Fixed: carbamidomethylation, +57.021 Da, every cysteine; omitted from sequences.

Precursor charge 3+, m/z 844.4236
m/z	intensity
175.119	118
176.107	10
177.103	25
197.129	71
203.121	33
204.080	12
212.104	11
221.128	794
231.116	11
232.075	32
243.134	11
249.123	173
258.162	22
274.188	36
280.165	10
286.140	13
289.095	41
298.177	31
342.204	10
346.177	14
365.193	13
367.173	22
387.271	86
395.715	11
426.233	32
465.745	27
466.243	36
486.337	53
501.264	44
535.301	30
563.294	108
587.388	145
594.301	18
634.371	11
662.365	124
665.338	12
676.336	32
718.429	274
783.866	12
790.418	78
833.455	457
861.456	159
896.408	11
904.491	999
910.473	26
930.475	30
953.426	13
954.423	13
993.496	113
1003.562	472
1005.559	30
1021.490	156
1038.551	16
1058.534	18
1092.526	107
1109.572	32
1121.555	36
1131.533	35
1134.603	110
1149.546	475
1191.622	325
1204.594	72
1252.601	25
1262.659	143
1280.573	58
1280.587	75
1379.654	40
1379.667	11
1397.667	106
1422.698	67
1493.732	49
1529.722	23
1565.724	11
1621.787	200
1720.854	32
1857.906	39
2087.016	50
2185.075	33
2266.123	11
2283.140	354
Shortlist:
1. TFPVTQHVGAACAGMVADMTVLVR [99%]
Modified residues: only the fixed ones; Molecular formula: C109H179N31O32S3; Monoisotopic mass: 2530.2495 Da; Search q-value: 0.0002; From protein: Proteasome subunit beta (psmB1, A0A060HGL0); Protein's organism: Nitrososphaera viennensis
Ions assigned: 175.119 [y1 +R], 274.188 [y2 +V], 387.271 [y3 +L], 486.337 [y4 +V], 587.388 [y5 +T], 718.429 [y6 +M], 833.455 [y7 +D], 904.491 [y8 +A], 1003.562 [y9 +V], 1134.603 [y10 +M], 1191.622 [y11 +G], 1262.659 [y12 +A], 1422.698 [y13 +C], 1493.732 [y14 +A], 1621.787 [y16 +GA], 1720.854 [y17 +V], 1857.906 [y18 +H], 993.496 [y19^2+ +Q], 2087.016 [y20 +T], 2283.140 [y22 +PV], 249.123 [b2 +TF], 346.177 [b3 +P], 910.473 [b8], 1109.572 [b11 +GAA], 1397.667 [b14 +CAG], 2266.123 [y22-17], 231.116 [b2-18], 1379.654 [b14-18], 221.128 [a2], 197.129 [internal PV], 204.080 [internal AC-28], 232.075 [internal AC], 280.165 [internal PVT-18], 286.140 [internal VAD], 289.095 [internal CAG], 298.177 [internal PVT], 365.193 [internal QHV], 367.173 [internal TQH], 426.233 [internal PVTQ], 466.243 [internal VTQH], 563.294 [internal PVTQH], 662.365 [internal PVTQHV]

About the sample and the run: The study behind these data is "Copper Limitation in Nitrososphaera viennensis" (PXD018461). Origin (species): Nitrososphaera viennensis EN76. The sample: strain: EN76; material: cells; treatment: copper limitation (TETA chelator); time: 13 days; extract: TRIzol protein extract. Digestion enzyme: trypsin. Data acquired on Q Exactive Plus. Note that fragments of known charge are reported as if singly charged.